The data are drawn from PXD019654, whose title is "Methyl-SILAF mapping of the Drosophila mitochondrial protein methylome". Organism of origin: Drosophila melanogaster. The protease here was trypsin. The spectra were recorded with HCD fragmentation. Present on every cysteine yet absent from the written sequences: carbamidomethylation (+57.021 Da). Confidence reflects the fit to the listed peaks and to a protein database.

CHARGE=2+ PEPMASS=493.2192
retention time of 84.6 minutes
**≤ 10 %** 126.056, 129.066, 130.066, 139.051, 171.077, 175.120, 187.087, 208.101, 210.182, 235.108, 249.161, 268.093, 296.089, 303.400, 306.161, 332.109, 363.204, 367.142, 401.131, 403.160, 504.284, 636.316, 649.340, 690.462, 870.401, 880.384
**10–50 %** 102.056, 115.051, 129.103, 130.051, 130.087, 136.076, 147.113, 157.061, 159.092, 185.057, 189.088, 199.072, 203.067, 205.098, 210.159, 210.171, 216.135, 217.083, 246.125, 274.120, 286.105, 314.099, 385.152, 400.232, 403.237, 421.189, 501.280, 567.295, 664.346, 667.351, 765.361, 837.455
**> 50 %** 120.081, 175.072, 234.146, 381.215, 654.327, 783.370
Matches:
  DSESWFSK (99%)
Mods: none; Molecular formula: C44H60N10O16; Monoisotopic mass: 984.4189 Da; Intensity explained: 73%; Backbone bonds with an ion: 7 of 7; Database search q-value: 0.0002; Protein match: Protein NipSnap (Nipsnap, Q9VXK0); Neutral mass: 984.424 Da; Order taken from the database: none
Fragment assignments: 147.113 = y1, 234.146 = y2, 381.215 = y3, 567.295 = y4, 654.327 = y5, 783.370 = y6, 870.401 = y7, 203.067 = b2, 332.109 = b3, 129.103 = y1-H2O, 130.087 = y1-NH3, 216.135 = y2-H2O, 363.204 = y3-H2O, 636.316 = y5-H2O, 765.361 = y6-H2O, 185.057 = b2-H2O, 314.099 = b3-H2O, 401.131 = b4-H2O, 175.072 = a2, 189.088 = internal SE-CO, 199.072 = internal SE-H2O, 217.083 = internal SE, 235.108 = internal FS, 246.125 = internal SW-CO, 274.120 = internal SW, 385.152 = internal ESW-H2O, 403.160 = internal ESW, 421.189 = internal SWF, 102.056 = Imm-E, 120.081 = Imm-F, 159.092 = Imm-W